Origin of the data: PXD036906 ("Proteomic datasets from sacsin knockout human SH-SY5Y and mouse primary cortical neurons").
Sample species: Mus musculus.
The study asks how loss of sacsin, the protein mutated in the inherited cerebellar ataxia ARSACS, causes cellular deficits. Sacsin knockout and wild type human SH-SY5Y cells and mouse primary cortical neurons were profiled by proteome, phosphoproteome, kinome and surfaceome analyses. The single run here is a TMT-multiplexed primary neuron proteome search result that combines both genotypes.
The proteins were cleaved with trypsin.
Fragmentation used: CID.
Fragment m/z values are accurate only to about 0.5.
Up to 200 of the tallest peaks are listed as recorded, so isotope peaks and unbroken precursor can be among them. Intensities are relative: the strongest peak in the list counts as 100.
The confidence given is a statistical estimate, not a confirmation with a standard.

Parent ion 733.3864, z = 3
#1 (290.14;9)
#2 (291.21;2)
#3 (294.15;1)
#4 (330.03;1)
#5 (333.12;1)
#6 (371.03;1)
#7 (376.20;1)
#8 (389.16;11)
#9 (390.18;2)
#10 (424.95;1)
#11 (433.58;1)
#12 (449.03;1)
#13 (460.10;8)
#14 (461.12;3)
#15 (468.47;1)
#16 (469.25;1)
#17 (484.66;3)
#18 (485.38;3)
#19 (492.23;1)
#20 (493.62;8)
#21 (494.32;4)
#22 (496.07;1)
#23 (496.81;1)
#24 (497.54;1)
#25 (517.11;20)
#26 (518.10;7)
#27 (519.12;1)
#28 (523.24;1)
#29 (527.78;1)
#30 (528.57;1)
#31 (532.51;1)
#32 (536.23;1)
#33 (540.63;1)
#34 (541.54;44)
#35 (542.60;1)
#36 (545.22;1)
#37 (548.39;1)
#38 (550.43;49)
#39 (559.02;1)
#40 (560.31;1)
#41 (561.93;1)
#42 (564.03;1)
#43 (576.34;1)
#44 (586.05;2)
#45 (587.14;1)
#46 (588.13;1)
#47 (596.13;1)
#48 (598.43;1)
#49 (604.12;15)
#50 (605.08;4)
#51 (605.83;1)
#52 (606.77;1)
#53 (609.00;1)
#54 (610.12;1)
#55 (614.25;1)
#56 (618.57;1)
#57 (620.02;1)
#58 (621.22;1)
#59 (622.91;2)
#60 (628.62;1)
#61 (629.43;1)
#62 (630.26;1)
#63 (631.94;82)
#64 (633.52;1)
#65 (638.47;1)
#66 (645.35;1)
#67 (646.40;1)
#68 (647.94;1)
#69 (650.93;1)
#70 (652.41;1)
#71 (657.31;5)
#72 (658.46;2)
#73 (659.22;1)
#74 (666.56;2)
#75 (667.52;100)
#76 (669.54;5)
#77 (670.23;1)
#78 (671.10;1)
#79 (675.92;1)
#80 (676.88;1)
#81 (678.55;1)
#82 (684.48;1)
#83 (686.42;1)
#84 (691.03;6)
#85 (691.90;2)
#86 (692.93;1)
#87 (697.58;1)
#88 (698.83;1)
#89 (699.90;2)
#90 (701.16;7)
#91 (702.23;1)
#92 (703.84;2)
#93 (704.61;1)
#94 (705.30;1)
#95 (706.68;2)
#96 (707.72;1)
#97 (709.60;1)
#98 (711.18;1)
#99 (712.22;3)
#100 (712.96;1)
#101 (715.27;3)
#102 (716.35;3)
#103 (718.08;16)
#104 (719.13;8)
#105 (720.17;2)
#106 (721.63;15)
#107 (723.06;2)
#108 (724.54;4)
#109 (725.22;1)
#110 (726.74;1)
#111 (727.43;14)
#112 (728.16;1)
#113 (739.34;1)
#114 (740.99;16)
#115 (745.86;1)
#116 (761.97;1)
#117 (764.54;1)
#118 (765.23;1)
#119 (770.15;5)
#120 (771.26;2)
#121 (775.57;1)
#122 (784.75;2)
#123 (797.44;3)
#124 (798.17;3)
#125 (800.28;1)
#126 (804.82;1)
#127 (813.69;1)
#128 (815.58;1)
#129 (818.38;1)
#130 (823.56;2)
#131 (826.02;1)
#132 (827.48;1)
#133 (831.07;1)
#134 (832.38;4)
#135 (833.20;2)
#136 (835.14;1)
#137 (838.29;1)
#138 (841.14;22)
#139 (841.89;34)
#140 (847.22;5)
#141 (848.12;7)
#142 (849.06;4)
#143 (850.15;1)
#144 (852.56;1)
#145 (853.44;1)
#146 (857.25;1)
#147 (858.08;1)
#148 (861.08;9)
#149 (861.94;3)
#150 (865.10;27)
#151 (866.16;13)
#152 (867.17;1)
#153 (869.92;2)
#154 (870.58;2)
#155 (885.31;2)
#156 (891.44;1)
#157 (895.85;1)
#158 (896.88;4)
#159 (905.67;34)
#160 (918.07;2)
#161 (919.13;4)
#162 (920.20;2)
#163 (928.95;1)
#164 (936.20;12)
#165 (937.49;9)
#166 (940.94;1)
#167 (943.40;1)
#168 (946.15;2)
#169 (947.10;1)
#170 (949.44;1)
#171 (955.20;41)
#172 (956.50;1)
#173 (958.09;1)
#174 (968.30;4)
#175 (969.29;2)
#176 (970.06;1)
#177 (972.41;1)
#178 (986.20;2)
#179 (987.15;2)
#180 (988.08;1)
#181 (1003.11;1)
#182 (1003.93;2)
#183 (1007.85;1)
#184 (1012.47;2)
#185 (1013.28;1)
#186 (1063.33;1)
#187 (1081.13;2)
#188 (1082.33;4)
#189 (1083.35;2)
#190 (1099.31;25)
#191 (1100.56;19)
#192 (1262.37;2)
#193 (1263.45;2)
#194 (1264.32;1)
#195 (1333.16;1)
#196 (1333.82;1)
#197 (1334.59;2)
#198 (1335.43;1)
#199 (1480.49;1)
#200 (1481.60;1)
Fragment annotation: 290.14 [y2] | 389.16 [y3] | 460.10 [y4] | 517.11 [y5] | 604.12 [y6] | 718.08 [y7] | 865.10 [y8] | 936.20 [y9] | 550.43 [y10²⁺] | 770.15 [b4] | 885.31 [b5] | 986.20 [b6] | 493.62 [b6²⁺] | 1262.37 [b8] | 631.94 [b8²⁺] | 667.52 [b9²⁺] | 740.99 [b10²⁺] | 841.89 [b12²⁺] | 869.92 [b13²⁺] | 905.67 [b14²⁺] | 955.20 [b15²⁺] | 586.05 [y6-H2O] | 701.16 [y7-NH3] | 847.22 [y8-H2O] | 968.30 [b6-H2O] | 832.38 [b12-H2O²⁺] | 861.08 [b13-H2O²⁺] | 1099.31 [y10 or b7] | 727.43 [parent-H2O³⁺] | 390.18 [y3+i] | 461.12 [y4+i] | 518.10 [y5+i] | 587.14 [y6-H2O+i] | 605.08 [y6+i] | 702.23 [y7-NH3+i] | 719.13 [y7+i] | 771.26 [b4+i] | 866.16 [y8+i] | 969.29 [b6-H2O+i] | 1263.45 [b8+i]
Call: [+229.1629]-QWLIDTLYAFNSGAVDR 99%
PTMs: a TMT 6/10/11-plex tag on the N-terminus; Molecular formula: C98[13C]4H153N24[15N]O29; Calculated mass: 2197.1371 Da; Intensity explained: 66%; Bonds covered: 12 of 16; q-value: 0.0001; Protein: 26S proteasome non-ATPase regulatory subunit 13 (Psmd13, Q9WVJ2); Location: 231-247; Neutral mass: 2197.137 Da; Residues whose order the peaks leave open: Q1-I4, D16-R17